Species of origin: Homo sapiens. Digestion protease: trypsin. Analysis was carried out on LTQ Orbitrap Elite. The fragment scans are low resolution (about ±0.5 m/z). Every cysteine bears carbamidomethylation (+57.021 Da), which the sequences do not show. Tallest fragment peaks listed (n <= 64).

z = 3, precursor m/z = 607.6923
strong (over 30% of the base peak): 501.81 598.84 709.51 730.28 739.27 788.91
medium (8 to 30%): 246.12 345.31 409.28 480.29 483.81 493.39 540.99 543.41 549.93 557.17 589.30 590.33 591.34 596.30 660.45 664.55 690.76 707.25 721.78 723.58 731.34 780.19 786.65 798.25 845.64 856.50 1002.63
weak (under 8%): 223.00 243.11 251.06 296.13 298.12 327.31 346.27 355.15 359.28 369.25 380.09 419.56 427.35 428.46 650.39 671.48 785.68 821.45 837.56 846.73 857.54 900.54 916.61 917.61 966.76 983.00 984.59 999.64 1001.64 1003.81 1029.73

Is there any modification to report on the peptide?
Yes, the peptide is modified: a SILAC label on K2 and a heavy SILAC label on R16.

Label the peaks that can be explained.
[(246.12, "b2"), (296.13, "y2"), (327.31, "b3-H2O"), (345.31, "b3"), (409.28, "y3"), (480.29, "y4"), (540.99, "y9-H2O^2"), (549.93, "y9^2"), (557.17, "b10^2"), (590.33, "y5-H2O"), (598.84, "b11-H2O^2 or b11-NH3^2"), (671.48, "b12^2"), (690.76, "y12^2"), (707.25, "b13^2"), (709.51, "y6"), (723.58, "b7"), (739.27, "y13^2"), (788.91, "y14^2"), (837.56, "b8"), (845.64, "y15-H2O^2"), (856.50, "y7"), (857.54, "y7 iso1"), (984.59, "y8")]

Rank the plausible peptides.
#1 LK[Label:2H(4)]VPPAINQFTQALDR[Label:13C(6)], probability 99%

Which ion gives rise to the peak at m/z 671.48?
The annotation at m/z 671.48 is b12^2, which stands for the first 12 residues (LKVPPAINQFTQ), charge 2+.

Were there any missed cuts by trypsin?
There are none.

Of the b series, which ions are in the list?
b2, b3, b7, b8, b10, b12 and b13.